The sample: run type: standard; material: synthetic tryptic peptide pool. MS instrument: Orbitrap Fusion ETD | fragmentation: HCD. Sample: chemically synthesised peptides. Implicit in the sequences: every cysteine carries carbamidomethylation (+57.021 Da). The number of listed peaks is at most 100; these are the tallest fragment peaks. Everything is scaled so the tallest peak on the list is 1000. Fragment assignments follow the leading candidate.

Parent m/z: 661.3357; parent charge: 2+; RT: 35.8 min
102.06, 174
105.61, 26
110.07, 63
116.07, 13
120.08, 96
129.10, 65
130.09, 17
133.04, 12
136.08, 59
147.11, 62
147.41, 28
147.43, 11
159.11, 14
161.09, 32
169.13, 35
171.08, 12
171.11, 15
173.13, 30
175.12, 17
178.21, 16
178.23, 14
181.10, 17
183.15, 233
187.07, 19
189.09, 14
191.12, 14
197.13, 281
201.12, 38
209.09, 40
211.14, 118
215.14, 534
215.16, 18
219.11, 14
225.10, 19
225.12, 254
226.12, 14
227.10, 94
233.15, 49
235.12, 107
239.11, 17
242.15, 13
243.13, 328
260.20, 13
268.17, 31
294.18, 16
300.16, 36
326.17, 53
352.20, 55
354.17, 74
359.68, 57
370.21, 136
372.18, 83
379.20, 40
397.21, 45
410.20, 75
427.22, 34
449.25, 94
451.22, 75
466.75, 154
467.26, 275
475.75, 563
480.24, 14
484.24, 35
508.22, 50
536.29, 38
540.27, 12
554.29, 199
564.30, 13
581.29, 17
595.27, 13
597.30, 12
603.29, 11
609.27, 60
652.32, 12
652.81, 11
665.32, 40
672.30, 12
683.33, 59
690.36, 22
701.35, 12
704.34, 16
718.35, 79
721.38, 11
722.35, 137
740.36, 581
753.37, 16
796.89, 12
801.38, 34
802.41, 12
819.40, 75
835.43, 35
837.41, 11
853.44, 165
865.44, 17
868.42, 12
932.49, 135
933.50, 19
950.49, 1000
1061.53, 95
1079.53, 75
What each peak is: y2+ 233.15; y3+ 370.21; y4+ 467.26; y5+ 554.29; y6+ 683.33; y7+ 740.36; y8+ 853.44; y8++ 427.22; y9+ 950.49; y9++ 475.75; y10+ 1079.53; y10++ 540.27; b2+ 243.13; b3+ 372.18; y3-H2O+ 352.20; y4-H2O+ 449.25; y5-H2O+ 536.29; y6-H2O+ 665.32; y7-H2O+ 722.35; y8-H2O+ 835.43; y9-H2O+ 932.49; y9-H2O++ 466.75; y10-H2O+ 1061.53; b2-H2O+ 225.12; b3-H2O+ 354.17; b4-H2O+ 451.22; b5-H2O+ 564.30; a1+ 102.06; a2+ 215.14; parent-H2O++ 652.32; internal LG 171.11; internal PL-CO 183.15; internal GE 187.07; internal EP-H2O 209.09; internal PL 211.14; internal EP 227.10; internal PH 235.12; internal HT 239.11; internal PLG 268.17; internal LGE 300.16; internal EPLG 397.21; internal PLGES 484.24; internal PLGESP 581.29; immonium H 110.07; b2-H2O+ iso1 226.12; y9-H2O+ iso1 933.50
Hits:
1. ELEPLGESPHTL 99%
Modifications: none
Precursor mass error: +0.5 ppm
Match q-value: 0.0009
Neutral mass: 1320.657 Da
Peptide ends: one end was not made by the enzyme
Residues whose order the peaks leave open: E1-L2, T11-L12